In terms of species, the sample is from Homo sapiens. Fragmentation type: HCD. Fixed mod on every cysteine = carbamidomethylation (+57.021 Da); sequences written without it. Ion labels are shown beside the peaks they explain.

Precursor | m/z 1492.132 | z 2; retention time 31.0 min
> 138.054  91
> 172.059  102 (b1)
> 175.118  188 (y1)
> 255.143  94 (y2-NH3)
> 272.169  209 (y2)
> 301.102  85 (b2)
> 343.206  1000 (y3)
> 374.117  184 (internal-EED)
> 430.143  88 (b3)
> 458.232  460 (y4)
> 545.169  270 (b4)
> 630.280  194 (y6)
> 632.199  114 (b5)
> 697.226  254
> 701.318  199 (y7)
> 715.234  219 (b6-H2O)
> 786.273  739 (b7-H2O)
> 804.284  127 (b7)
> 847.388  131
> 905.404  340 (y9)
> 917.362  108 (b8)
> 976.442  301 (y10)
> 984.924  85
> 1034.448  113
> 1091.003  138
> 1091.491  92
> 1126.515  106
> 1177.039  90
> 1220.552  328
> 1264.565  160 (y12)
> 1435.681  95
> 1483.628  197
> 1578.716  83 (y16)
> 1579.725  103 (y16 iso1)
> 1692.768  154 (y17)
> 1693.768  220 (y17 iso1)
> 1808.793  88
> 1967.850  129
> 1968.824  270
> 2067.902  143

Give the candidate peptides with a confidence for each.
(ac)-EEEDSTALVCDNGSGLCKAGFAGDDAPR, 0.99

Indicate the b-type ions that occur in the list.
b1, b2, b3, b4, b5, b7 and b8.

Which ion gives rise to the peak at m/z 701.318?
Peak m/z 701.318 -> y7: the last 7 residues (AGDDAPR), charge 1+.